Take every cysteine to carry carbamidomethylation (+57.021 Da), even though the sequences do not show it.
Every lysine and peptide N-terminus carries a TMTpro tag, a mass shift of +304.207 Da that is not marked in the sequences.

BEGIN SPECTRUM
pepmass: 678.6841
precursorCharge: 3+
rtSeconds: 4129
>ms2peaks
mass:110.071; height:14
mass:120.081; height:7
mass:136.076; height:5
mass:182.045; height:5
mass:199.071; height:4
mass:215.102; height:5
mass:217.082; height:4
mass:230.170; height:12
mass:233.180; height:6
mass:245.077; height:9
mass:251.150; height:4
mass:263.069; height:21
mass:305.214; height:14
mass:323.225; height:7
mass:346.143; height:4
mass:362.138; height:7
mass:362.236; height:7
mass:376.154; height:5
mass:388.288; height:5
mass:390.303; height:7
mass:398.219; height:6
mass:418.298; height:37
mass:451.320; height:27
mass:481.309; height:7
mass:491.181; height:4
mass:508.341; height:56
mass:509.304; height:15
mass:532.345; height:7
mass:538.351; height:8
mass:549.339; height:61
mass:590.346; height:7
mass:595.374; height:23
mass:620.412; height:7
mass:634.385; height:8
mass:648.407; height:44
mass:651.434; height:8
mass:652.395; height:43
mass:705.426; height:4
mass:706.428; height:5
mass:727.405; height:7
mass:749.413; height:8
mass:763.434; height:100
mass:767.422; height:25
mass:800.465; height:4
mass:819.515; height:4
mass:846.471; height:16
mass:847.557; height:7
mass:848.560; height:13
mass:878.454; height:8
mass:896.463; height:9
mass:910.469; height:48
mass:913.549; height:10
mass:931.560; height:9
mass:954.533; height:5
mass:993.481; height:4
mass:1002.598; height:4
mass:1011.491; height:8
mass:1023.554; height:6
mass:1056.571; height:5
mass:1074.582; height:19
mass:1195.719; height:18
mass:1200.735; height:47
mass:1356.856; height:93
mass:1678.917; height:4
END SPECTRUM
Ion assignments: y1 = 451.32, y2 = 508.34, y3 = 595.37, y4 = 652.40, y5 = 767.42, y6 = 896.46, y7 = 1011.49, b1 = 418.30, b2 = 549.34, b3 = 648.41, b4 = 763.43, b5 = 910.47, b6 = 1023.55, y4-H2O = 634.39, y5-H2O = 749.41, y6-H2O = 878.45, y7-H2O = 993.48, b5-CH4SO = 846.47, b7-CH4SO = 1074.58, a1 = 390.30, a3 = 620.41, internal VD = 215.10, internal DE-CO = 217.08, internal DE = 245.08, internal DM[+15.9949] = 263.07, internal MVD = 346.14, internal VDM[+15.9949] = 362.14, internal DM[+15.9949]L = 376.15, internal DM[+15.9949]LD = 491.18, whole tag = 305.21
Match: IMVDM[+15.9949]LDEDGSGK, 99%
PTMs: oxidation on M5
Formula: C73[13C]14H146N16[15N]4O30S2
Calculated monoisotopic mass: 2033.0306 Da
Bonds covered: 12 of 12
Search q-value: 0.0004
Protein's organism: Rattus norvegicus

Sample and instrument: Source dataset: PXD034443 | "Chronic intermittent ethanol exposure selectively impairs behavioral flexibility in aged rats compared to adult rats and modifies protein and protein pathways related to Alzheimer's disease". Sample source (organism): Rattus norvegicus. Experimental condition: material: hippocampus; time: young adult (8 weeks old at start); tmt mix: ethanol gavage and water gavage rats; fraction: 20. Digested with trypsin. Which instrument? Q Exactive HF.